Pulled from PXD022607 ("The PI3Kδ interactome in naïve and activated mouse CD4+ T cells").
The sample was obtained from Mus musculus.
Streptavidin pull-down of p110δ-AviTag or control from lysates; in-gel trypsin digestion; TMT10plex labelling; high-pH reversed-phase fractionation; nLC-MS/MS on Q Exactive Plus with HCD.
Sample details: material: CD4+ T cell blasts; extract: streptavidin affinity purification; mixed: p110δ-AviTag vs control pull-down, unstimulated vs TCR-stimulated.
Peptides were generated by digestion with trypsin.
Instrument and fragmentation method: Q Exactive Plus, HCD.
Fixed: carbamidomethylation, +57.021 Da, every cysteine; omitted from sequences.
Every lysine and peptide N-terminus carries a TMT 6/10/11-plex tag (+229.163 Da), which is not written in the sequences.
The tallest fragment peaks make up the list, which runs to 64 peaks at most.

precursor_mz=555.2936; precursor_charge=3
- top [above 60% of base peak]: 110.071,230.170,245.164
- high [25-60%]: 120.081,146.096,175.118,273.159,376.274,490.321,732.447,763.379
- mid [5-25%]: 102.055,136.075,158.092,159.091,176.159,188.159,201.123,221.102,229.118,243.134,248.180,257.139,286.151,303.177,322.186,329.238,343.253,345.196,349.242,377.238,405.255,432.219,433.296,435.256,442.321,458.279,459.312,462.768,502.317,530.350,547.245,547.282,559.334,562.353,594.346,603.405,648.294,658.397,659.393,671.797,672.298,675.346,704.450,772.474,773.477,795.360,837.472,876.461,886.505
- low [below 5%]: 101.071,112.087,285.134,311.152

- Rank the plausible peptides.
  FLLEHFTDEQR - 0.99

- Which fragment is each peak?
  110.071  imm H
230.170  cleaved tag
120.081  imm F
175.118  y(1)
732.447  b(4)
490.321  b(2)
603.405  b(3)
795.360  y(6)
648.294  y(5)
303.177  y(2)
377.238  b(1)
432.219  y(3)
435.256  b(5) 2+
102.055  imm E
158.092  y(1)-NH3
704.450  a(4)
286.151  y(2)-NH3
349.242  a(1)
547.245  y(4)
101.071  imm Q
112.087  imm R-NH3